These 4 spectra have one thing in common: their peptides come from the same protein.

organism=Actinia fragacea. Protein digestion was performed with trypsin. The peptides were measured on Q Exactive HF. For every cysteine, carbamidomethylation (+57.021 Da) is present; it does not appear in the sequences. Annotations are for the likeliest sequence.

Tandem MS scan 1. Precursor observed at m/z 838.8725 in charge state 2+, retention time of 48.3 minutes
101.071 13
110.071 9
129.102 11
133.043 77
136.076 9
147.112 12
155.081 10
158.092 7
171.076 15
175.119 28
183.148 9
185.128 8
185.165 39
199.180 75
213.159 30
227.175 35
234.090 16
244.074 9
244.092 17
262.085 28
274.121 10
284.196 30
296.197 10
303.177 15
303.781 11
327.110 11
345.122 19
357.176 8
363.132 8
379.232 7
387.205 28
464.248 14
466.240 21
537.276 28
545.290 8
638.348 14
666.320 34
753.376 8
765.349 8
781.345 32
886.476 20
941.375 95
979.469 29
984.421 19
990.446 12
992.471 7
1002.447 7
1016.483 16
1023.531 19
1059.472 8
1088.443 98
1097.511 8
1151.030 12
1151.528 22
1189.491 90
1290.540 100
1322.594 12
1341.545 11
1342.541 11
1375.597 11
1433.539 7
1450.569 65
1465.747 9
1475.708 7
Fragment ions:
175.12 → y1 +R
303.18 → y2 +Q
466.24 → y3 +Y
537.28 → y4 +A
666.32 → y5 +E
781.35 → y6 +D
941.38 → y7 +C
1088.44 → y8 +F
1189.49 → y9 +T
1290.54 → y10 +T
1450.57 → y11 +C
227.18 → b2 +LL
387.21 → b3 +C
158.09 → y1-NH3
1433.54 → y11-NH3
199.18 → a2
234.09 → internal CT-CO
244.07 → internal CT-H2O
262.09 → internal CT
274.12 → internal LC
345.12 → internal CTT-H2O
363.13 → internal CTT
101.07 → immonium Q
133.04 → immonium C(cam)
136.08 → immonium Y
Candidate: LLCTTFCDEAYQR
Estimated confidence: 0.99

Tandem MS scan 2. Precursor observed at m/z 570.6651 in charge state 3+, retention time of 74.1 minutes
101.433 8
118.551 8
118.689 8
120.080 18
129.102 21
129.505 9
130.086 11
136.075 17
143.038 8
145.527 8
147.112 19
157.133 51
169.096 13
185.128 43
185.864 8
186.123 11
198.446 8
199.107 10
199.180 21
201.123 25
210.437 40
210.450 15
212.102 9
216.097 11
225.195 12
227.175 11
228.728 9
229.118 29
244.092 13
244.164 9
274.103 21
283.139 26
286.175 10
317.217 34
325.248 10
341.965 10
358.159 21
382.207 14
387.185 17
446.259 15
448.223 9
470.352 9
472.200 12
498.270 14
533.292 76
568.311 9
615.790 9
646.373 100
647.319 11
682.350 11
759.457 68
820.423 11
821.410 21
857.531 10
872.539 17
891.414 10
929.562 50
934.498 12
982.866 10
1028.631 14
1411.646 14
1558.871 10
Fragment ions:
147.11 → y1 +K
317.22 → y3 +GI
446.26 → y4 +E
533.29 → y5 +S
646.37 → y6 +L
759.46 → y7 +L
872.54 → y8 +L
929.56 → y9 +G
1028.63 → y10 +V
185.13 → b2 +AL
286.18 → b3 +T
568.31 → b6 +NPA
682.35 → b7 +N
129.10 → y1-H2O
130.09 → y1-NH3
382.21 → b4-H2O
820.42 → b9-H2O
821.41 → b9-NH3
934.50 → b10-NH3
157.13 → a2
169.10 → internal PA
199.18 → internal LL-CO
201.12 → internal LS
212.10 → internal NP
216.10 → internal TN
227.18 → internal LL
274.10 → internal SEG
283.14 → internal NPA
387.19 → internal LSEG
Candidate: ALTNPANVGLLLSEGIK
Estimated confidence: 0.99

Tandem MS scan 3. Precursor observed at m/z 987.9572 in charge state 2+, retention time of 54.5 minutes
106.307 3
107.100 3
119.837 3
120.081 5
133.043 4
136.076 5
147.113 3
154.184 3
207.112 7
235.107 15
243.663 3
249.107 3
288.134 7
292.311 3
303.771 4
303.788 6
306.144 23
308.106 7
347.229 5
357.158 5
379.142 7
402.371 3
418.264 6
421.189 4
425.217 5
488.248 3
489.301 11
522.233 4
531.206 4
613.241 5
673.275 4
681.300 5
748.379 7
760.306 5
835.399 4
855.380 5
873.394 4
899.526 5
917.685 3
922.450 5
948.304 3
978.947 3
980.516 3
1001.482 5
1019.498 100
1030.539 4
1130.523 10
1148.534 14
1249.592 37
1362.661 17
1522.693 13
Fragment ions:
147.11 → y1 +K
347.23 → y3 +SI
418.26 → y4 +A
489.30 → y5 +A
748.38 → y8 +GSD
922.45 → y10 +SS
1019.50 → y11 +P
1148.53 → y12 +E
1249.59 → y13 +T
1362.66 → y14 +L
1522.69 → y15 +C
235.11 → b2 +YA
306.14 → b3 +A
613.24 → b5 +FC
1001.48 → y11-H2O
1130.52 → y12-H2O
288.13 → b3-H2O
207.11 → a2
978.95 → parent-H2O++
308.11 → internal FC
379.14 → internal AFC
421.19 → internal FCL
522.23 → internal FCLT
531.21 → internal PSSGSD
120.08 → immonium F
133.04 → immonium C(cam)
136.08 → immonium Y
Candidate: YAAFCLTEPSSGSDAASIK
Estimated confidence: 0.99

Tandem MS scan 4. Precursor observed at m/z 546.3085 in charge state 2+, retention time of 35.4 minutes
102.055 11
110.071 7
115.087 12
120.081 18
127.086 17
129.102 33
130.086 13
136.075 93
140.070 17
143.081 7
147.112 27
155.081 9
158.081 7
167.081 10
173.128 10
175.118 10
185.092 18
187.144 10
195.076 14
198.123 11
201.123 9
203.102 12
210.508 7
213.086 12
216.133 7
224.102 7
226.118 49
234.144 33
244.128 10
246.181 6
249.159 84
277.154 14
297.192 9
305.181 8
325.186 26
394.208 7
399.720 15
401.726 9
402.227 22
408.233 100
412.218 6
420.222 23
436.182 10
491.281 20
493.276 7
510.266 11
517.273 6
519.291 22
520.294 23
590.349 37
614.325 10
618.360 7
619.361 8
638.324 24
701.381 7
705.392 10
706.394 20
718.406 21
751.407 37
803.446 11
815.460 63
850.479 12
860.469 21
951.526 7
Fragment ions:
147.11 → y1 +K
234.14 → y2 +S
305.18 → y3 +A
491.28 → y5 +SV
590.35 → y6 +V
718.41 → y7 +Q
815.46 → y8 +P
408.23 → y8++
277.15 → b2 +YL
129.10 → y1-H2O
130.09 → y1-NH3
216.13 → y2-H2O
701.38 → y7-NH3
399.72 → y8-NH3++
249.16 → a2
198.12 → internal PQ-CO
226.12 → internal PQ
325.19 → internal PQV
412.22 → internal PQVS
136.08 → immonium Y
Candidate: YLPQVSVASK
Estimated confidence: 0.99

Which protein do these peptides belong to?
Very long-chain specific acyl-CoA dehydrogenase, mitochondrial (LOC116295518, A0A6P8HV19, Actinia tenebrosa).

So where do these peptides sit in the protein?
YLPQVSVASK (183-192), YAAFCLTEPSSGSDAASIK (193-211), ALTNPANVGLLLSEGIK (472-488), LLCTTFCDEAYQR (582-594).

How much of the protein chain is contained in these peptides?
The protein has 635 residues and they cover 59 of them (9%).